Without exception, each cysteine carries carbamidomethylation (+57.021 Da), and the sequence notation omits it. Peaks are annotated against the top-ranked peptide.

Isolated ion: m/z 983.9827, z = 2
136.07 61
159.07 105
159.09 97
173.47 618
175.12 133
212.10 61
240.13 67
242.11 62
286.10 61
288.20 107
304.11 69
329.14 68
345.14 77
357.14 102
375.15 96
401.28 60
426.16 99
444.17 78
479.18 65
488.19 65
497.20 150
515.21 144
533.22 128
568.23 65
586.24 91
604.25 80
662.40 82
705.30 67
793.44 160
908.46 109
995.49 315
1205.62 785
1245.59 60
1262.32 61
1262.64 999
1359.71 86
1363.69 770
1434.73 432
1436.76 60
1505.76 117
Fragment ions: 175.12 = y1 +R, 288.20 = y2 +I, 401.28 = y3 +I, 662.40 = y5 +FN, 793.44 = y6 +M, 908.46 = y7 +D, 995.49 = y8 +S, 1205.62 = y10 +PI, 1262.64 = y11 +G, 1363.69 = y12 +T, 1434.73 = y13 +A, 1505.76 = y14 +A, 159.07 = b2 +AS, 375.15 = b4 +TD, 533.22 = b6 +SA, 604.25 = b7 +A, 705.30 = b8 +T, 242.11 = b3-H2O, 357.14 = b4-H2O, 444.17 = b5-H2O, 515.21 = b6-H2O, 586.24 = b7-H2O, 286.10 = internal STD-H2O, 304.11 = internal STD, 345.14 = internal DSAA
Call: ASTDSAATGPISDMFNIIR
Estimated confidence: secure, 99%
Next best: -
Calculated monoisotopic mass: 1965.9466 Da
Precursor mass error: +2.2 ppm
Intensity explained: 76%
Protein match: Hydroxysteroid dehydrogenase-like protein 2 (H4Q32_022564, A0ABQ8MDP8)
Location: 299-317
Organism: Labeo rohita
Residues whose order the peaks leave open: A1-S2, T3-D4, P10-I11, F15-N16

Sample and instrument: The sample comes from Labeo rohita. Protein cleavage by trypsin. Spectra were acquired by HCD fragmentation; the instrument was Orbitrap Fusion.